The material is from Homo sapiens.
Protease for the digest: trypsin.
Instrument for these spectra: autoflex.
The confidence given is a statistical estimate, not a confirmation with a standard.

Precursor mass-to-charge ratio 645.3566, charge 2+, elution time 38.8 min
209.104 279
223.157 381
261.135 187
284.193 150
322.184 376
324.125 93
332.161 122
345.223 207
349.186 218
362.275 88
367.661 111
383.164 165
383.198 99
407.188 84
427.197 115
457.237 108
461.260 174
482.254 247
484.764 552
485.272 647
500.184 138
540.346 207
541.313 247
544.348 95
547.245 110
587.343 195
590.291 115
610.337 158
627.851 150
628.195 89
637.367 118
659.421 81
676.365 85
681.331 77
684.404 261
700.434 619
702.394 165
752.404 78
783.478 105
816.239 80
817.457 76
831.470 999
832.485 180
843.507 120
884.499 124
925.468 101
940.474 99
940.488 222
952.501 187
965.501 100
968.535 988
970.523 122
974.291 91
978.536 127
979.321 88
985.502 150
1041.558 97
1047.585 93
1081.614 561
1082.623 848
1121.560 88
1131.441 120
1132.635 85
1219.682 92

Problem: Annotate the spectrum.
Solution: {"y3 +GLR": 345.223, "y5 +LE": 587.343, "y6 +L": 700.434, "y7 +M": 831.470, "y8 +H": 968.535, "y8++": 484.764, "y9 +I": 1081.614, "y9++": 541.313, "b2 +AH": 209.104, "b3 +I": 322.184, "b5 +HM": 590.291, "y4-NH3": 457.237}

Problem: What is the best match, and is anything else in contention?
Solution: AHIHMLLEGLR
Probability: 99%

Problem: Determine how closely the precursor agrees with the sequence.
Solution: The error is -6.8 ppm relative to the theoretical m/z of 645.3610.